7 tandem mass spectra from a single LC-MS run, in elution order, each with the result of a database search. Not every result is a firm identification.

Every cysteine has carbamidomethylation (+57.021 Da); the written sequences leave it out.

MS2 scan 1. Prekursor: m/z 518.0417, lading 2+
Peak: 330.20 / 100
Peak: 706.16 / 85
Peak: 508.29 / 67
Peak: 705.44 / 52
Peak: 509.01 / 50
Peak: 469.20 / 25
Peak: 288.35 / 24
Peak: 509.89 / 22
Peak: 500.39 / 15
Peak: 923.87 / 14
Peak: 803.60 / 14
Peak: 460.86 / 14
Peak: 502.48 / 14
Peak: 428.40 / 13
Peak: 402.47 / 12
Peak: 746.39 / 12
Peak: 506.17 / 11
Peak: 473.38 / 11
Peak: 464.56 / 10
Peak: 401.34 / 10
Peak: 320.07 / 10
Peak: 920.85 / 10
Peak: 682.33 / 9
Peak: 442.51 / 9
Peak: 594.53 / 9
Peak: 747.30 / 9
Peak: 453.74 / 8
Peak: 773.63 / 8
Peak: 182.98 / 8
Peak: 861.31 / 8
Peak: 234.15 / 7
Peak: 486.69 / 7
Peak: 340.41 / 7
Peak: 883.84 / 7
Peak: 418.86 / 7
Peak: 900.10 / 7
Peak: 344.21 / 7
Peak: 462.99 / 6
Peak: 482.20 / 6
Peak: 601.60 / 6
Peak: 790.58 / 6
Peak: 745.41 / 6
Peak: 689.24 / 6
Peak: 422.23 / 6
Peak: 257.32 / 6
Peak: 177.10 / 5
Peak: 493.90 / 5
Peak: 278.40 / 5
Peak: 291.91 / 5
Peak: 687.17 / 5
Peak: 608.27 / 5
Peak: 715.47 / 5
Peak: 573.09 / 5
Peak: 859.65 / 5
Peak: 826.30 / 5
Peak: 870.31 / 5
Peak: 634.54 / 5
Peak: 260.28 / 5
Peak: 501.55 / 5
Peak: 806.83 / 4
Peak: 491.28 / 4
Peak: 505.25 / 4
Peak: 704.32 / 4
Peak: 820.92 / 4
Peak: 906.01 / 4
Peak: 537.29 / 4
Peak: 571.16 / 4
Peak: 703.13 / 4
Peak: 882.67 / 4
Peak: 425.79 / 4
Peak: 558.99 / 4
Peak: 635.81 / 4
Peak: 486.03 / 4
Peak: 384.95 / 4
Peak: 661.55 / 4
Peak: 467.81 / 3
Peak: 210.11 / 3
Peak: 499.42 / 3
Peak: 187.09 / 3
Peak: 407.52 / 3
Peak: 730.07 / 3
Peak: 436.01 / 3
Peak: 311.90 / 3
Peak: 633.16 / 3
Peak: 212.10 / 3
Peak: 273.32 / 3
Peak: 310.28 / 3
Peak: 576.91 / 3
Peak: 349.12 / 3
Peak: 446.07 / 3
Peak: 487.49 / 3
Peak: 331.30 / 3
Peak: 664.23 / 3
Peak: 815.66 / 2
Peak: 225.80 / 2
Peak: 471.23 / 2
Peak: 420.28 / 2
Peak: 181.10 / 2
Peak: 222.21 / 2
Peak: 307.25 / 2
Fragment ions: none made
Possible sequences: no peptide assigned

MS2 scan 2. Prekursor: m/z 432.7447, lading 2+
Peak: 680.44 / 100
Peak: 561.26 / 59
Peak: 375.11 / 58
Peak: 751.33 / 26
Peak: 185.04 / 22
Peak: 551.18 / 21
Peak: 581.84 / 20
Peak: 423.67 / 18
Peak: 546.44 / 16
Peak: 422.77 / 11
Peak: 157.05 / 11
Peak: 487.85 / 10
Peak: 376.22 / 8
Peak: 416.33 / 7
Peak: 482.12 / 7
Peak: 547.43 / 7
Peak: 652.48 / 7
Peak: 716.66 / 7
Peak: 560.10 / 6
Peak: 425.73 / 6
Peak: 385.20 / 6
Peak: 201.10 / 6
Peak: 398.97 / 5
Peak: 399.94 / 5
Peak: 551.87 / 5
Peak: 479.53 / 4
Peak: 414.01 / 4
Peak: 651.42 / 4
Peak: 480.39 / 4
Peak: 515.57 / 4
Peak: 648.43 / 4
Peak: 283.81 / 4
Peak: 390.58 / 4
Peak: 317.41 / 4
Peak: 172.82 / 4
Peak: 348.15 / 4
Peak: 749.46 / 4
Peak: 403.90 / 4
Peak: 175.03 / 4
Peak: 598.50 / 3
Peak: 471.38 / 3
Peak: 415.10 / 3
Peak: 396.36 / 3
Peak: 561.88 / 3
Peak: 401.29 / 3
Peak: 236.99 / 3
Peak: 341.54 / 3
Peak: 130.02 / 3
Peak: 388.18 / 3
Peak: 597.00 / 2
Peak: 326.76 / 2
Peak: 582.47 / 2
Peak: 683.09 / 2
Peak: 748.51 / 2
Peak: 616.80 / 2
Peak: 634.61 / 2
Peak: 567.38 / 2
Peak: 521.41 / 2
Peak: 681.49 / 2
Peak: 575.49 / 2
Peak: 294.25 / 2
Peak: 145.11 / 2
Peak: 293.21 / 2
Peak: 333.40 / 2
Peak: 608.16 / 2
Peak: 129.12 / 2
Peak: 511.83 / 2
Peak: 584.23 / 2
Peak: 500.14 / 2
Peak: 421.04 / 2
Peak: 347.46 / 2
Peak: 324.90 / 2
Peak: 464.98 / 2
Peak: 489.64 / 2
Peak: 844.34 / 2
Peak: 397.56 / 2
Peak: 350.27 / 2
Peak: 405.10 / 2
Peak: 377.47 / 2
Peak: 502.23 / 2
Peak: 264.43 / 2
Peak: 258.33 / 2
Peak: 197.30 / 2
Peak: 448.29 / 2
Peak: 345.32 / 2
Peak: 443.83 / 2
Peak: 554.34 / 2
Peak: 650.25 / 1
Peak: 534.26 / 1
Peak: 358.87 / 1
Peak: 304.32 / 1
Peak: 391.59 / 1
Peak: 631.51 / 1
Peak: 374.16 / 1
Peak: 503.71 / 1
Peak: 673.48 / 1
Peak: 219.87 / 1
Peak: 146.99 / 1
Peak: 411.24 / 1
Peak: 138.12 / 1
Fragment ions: y1-NH3 at 130.02; a2 at 157.05; b2 at 185.04; b4 at 385.20; precursor-H2O^2 at 423.67; y5 at 551.18; y6 at 680.44; y6 isotope at 681.49; y7 at 751.33
Possible sequences:
1. LAEAYGIK: 0.85
Modified residues: none

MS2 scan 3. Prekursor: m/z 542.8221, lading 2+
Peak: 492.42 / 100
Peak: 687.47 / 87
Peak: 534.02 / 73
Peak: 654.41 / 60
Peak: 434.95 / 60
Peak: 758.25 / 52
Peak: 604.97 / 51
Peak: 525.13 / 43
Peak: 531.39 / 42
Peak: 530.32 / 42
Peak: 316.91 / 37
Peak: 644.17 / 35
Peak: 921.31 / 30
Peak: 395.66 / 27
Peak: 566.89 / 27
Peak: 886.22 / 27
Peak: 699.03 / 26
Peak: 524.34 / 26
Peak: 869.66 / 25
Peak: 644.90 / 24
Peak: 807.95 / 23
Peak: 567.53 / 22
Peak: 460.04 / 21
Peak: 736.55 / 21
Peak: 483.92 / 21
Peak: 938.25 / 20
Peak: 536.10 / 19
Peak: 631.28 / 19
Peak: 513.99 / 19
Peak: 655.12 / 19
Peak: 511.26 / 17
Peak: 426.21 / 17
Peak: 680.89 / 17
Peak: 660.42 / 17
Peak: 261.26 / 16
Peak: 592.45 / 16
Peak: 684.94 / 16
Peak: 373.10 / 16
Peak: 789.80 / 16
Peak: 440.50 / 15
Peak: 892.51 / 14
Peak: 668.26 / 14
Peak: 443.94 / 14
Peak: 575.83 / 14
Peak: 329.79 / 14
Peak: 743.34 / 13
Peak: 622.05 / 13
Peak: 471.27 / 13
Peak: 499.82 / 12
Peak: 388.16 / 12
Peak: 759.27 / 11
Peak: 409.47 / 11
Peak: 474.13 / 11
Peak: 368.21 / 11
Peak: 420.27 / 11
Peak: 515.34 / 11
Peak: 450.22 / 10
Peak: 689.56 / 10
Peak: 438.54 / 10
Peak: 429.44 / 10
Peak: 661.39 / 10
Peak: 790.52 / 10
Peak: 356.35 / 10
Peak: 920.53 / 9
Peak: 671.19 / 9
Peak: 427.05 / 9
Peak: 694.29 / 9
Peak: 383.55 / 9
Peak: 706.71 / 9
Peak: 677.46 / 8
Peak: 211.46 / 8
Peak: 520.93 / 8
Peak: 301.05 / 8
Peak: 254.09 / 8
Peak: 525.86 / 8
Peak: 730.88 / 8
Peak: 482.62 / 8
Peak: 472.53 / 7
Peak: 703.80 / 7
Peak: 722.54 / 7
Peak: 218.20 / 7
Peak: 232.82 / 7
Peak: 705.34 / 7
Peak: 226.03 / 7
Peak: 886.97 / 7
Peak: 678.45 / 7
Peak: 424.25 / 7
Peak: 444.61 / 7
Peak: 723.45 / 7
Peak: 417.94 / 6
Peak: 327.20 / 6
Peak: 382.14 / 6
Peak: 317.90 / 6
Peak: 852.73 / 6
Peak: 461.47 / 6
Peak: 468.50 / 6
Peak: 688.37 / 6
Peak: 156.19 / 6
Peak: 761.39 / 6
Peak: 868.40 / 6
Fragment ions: y3 at 373.10; y4 at 474.13; y9^2 at 492.42; y5 at 531.39; precursor-H2O^2 at 534.02; b5-H2O at 536.10; y6 at 644.17; y7 at 758.25; y7 isotope at 759.27; y8-H2O at 868.40; y8 at 886.22; b9-NH3 at 921.31; b9 at 938.25
Possible sequences:
1. TPQNIGTLIK: 0.98
Modified residues: none

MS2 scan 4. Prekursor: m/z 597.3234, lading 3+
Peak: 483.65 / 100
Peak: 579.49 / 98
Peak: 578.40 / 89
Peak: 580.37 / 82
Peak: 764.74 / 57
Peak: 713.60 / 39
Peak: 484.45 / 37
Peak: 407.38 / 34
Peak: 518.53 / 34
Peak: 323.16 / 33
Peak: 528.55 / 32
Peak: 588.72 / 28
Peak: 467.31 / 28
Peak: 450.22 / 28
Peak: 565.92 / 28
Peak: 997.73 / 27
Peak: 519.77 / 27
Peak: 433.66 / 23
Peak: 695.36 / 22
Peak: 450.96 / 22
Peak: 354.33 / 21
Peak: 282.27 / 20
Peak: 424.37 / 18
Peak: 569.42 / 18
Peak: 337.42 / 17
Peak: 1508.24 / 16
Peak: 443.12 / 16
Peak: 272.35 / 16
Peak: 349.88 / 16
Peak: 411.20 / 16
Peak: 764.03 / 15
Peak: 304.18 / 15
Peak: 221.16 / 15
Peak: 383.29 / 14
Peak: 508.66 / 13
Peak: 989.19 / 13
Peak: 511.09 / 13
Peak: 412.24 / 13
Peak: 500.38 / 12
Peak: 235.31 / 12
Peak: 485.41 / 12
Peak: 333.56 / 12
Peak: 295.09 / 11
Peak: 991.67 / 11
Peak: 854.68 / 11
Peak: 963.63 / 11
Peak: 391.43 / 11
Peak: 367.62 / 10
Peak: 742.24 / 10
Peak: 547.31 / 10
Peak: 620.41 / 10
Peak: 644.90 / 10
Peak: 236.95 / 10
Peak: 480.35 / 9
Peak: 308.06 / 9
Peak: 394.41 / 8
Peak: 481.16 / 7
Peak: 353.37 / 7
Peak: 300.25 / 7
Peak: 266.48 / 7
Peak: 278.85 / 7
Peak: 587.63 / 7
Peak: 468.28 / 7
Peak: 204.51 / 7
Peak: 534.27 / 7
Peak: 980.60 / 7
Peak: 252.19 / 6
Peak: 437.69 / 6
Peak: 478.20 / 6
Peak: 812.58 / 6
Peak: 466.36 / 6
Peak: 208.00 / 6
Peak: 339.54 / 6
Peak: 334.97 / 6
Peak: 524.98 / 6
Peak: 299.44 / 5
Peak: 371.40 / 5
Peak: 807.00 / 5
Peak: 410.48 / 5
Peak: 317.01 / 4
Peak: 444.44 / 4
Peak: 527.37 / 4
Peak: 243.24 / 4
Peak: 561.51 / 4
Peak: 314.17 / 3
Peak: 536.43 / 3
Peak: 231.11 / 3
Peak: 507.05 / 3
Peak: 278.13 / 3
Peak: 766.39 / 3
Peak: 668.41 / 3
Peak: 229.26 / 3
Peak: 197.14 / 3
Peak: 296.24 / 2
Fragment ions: none made
Possible sequences: unknown

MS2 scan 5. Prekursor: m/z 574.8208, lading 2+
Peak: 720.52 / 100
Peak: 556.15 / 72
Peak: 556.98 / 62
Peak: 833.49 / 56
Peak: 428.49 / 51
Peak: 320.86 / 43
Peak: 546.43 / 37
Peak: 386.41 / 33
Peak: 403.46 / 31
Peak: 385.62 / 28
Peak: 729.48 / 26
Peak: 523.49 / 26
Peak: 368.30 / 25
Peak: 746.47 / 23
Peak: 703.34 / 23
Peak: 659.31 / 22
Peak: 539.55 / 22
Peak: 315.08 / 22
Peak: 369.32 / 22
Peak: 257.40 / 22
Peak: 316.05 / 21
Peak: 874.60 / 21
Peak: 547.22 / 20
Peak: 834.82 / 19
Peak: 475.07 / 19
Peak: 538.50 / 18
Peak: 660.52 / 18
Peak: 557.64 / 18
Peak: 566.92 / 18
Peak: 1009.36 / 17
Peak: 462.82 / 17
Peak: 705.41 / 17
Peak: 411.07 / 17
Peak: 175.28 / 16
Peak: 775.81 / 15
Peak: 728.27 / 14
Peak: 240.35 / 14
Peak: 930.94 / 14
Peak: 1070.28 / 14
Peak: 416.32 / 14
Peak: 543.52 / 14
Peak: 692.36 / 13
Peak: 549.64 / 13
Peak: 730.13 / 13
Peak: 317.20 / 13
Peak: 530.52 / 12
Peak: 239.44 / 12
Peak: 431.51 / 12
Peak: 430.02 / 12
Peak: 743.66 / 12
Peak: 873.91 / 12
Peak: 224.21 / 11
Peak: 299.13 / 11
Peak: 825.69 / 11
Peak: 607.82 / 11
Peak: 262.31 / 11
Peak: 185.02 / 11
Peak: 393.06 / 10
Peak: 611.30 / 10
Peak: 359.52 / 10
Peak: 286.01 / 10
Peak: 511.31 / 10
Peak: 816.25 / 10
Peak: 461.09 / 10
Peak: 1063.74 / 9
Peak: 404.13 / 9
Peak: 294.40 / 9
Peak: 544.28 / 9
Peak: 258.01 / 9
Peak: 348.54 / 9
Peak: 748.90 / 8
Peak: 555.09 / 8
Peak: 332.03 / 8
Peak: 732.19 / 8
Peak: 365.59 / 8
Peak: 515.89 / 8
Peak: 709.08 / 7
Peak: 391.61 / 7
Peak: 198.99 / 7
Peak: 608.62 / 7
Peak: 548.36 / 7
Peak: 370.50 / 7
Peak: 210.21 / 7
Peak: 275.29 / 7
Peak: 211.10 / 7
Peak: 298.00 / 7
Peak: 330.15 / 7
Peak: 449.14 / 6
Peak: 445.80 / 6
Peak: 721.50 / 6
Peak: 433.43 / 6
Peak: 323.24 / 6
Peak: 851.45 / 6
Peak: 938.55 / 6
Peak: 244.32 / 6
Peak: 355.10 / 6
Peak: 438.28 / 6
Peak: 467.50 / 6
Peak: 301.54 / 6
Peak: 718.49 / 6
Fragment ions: a2 at 175.28; b2-H2O at 185.02; y2 at 275.29; y3 at 403.46; a7 at 718.49; y6 at 720.52; y6 isotope at 721.50; b7 at 746.47; y7 at 833.49; b8 at 874.60
Possible sequences:
1. SDIIFGIQQK: 0.65

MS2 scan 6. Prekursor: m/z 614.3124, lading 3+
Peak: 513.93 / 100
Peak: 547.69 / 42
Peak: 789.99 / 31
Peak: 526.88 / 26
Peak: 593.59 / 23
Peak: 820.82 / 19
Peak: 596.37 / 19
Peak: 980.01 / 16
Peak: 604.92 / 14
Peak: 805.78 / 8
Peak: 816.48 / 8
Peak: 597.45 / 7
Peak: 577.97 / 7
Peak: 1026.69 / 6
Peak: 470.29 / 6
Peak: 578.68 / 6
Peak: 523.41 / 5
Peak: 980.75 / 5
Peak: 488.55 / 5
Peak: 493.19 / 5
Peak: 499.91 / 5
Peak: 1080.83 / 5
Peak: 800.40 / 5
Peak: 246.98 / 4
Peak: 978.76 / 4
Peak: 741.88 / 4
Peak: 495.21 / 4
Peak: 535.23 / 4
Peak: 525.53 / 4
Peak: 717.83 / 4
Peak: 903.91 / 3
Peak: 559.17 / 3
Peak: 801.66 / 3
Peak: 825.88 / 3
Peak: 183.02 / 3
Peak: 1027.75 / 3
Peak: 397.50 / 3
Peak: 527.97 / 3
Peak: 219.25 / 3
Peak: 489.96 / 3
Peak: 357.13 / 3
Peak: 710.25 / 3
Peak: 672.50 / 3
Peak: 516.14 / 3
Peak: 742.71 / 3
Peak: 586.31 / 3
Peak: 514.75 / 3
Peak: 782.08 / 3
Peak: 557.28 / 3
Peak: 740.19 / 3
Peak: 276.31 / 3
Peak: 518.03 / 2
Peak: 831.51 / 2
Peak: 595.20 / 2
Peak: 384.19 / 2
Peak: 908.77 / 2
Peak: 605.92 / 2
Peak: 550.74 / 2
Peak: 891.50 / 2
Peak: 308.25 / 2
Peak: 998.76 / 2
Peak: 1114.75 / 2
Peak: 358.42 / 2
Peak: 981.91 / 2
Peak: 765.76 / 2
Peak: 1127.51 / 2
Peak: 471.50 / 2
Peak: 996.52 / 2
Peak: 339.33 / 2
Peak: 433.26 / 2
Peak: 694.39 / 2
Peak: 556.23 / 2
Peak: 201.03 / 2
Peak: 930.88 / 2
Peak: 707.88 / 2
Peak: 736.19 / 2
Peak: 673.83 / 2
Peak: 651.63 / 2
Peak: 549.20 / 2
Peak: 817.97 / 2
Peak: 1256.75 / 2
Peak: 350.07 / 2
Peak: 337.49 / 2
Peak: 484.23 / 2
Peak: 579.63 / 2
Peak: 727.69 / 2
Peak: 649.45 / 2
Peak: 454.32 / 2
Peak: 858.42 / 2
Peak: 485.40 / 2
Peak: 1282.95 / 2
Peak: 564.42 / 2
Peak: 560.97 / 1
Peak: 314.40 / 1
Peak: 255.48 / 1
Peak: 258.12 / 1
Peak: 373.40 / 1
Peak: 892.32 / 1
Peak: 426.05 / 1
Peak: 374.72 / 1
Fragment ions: none made
Possible sequences: unknown

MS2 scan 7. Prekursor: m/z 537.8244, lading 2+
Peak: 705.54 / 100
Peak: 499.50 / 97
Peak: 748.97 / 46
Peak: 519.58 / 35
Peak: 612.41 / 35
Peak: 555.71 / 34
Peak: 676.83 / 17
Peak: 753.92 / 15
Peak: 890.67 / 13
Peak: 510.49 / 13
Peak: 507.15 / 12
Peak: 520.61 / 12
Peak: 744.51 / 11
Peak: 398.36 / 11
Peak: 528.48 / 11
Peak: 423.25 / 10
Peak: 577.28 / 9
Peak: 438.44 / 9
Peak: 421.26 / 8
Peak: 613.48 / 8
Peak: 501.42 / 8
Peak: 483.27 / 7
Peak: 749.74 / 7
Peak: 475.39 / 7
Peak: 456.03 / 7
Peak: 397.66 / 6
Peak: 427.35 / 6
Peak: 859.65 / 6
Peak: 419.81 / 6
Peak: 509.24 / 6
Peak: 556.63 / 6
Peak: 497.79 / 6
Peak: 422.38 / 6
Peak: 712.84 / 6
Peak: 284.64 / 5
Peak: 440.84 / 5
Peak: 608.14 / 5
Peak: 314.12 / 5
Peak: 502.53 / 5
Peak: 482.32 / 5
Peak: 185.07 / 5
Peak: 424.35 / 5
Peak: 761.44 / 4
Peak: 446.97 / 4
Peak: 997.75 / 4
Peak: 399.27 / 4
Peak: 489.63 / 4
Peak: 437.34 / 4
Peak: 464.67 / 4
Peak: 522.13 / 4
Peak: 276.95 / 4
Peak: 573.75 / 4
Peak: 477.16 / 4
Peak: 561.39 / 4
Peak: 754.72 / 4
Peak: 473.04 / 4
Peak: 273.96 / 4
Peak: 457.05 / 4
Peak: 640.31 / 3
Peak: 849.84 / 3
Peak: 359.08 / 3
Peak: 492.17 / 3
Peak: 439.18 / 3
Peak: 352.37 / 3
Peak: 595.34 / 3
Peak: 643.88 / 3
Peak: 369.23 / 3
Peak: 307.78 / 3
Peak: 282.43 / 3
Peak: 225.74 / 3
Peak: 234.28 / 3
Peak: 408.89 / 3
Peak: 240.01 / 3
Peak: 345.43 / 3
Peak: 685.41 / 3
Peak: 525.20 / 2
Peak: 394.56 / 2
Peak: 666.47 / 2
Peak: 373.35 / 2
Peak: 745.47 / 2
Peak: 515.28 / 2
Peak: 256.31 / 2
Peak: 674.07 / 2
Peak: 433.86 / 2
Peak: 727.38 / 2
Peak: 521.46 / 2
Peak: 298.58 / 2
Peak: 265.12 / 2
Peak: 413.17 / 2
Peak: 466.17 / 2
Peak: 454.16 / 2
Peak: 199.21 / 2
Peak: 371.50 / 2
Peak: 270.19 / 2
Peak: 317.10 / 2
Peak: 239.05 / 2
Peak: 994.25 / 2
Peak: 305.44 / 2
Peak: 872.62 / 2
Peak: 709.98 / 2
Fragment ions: y3 at 421.26; b4 at 427.35; b5 at 555.71; b5 isotope at 556.63; y7 at 890.67
Possible sequences:
1. ALIEKVHHK: 0.70
2. ALEISTLLSK: 0.05
Another sequence also explains some of the peaks.

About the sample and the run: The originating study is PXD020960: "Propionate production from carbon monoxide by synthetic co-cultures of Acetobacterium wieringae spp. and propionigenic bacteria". Species in the dataset: Acetobacterium wieringae and Anaerotignum neopropionicum DSM 3847. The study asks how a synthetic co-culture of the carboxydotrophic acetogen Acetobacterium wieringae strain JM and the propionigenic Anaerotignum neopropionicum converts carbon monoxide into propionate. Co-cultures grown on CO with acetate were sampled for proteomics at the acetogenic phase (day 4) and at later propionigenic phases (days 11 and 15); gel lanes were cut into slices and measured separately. Conditions of this sample: strain: Acetobacterium wieringae strain JM + Anaerotignum neopropionicum DSM 3847; material: cell pellet; treatment: carbon monoxide with 20 mM acetate; medium: basal medium with 1 mM formate, 0.1 g/L yeast extract, 20 mM acetate, CO/N2/CO2 (50:30:20) headspace; time: day 4; extract: SDS lysate, in-gel trypsin digest; fraction: gel slice 1. Proteolysis was carried out with trypsin. Acquired on LTQ Orbitrap with CID. The fragment scans are low resolution (about ±0.5 m/z).